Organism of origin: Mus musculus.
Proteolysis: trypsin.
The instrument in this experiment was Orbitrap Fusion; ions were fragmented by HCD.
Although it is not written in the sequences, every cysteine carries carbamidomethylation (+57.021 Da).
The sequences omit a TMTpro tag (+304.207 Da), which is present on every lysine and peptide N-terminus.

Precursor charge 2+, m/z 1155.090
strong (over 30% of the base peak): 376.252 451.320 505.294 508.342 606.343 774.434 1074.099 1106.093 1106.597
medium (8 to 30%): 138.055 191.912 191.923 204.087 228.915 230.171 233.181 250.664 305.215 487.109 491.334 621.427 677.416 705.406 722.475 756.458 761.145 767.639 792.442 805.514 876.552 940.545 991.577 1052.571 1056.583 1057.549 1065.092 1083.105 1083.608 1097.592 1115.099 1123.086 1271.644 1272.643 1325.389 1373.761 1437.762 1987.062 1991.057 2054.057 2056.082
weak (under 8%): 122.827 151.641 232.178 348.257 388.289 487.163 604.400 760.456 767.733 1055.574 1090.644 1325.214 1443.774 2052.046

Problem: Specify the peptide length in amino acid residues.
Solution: Residues: 16.

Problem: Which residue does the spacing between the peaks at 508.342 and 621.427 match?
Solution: The step is 113.085; leucine or isoleucine (L/I) has residue mass 113.084 and matches it.

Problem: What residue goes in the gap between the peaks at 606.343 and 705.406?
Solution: For a gap of 99.063, the match is valine (V), with residue mass 99.068.

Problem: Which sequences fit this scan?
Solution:
  AETVS[Phospho]PGEVDAM[Oxidation]TLGK (confidence 99%)

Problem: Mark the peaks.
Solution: y1 451.320, y2 508.342, y3 621.427, y4 722.475, y6 940.545, y7 1055.574, y11 1437.762, b1 376.252, b2 505.294, b3 606.343, b4 705.406, y3-NH3 604.400, y5-CH4SO 805.514, y6-CH4SO 876.552, y7-CH4SO 991.577, y8-CH4SO 1090.644, y11-CH4SO 1373.761, b5-H3PO4 774.434, b8-H3PO4 1057.549, b10-H3PO4 1271.644, a1 348.257, a4 677.416, prec-H3PO4++ 1106.093, prec-CH4SO++ 1123.086, tag ion 305.215, prec-H3PO4++ M+1 1106.597, b10-H3PO4 M+1 1272.643